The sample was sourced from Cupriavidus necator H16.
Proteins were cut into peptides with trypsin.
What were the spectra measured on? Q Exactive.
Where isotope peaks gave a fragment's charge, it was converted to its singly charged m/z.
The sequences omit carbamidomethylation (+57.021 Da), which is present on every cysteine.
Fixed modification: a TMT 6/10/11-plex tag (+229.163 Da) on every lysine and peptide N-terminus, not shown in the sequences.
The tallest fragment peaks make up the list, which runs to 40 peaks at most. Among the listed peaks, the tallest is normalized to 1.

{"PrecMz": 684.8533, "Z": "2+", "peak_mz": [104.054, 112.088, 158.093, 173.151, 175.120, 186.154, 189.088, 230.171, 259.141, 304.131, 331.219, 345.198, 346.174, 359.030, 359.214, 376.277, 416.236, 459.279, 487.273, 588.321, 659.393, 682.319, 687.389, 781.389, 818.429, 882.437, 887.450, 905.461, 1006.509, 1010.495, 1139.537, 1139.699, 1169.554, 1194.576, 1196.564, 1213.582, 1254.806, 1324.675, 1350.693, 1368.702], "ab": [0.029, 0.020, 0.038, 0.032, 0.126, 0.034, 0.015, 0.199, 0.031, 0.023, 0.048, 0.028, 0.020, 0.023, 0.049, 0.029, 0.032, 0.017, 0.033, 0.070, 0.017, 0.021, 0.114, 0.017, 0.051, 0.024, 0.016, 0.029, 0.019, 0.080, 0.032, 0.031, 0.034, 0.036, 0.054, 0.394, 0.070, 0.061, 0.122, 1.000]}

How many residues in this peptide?
It has 11 residues.

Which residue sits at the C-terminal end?
Arginine [R].

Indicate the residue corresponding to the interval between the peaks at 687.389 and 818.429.
It works out to 131.040, which fits methionine (M) (residue mass 131.040).

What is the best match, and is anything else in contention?
EGATVMSTSTR [0.99]

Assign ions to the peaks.
104.054 (Imm-M), 112.088 (Imm-R-NH3), 158.093 (y1-NH3), 175.120 (y1), 230.171 (cleaved tag), 259.141 (y2-NH3), 331.219 (a1), 346.174 (y3-NH3), 359.214 (b1), 416.236 (b2), 459.279 (a3), 487.273 (b3), 588.321 (b4), 659.393 (a5), 682.319 (y6), 687.389 (b5), 781.389 (y7), 818.429 (b6), 882.437 (y8), 887.450 (b7-H2O), 905.461 (b7), 1006.509 (b8), 1010.495 (y10), 1368.702 (precursor)

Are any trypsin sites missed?
None.

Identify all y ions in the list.
y1, y6, y7, y8 and y10.

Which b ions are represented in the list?
b1, b2, b3, b4, b5, b6, b7 and b8.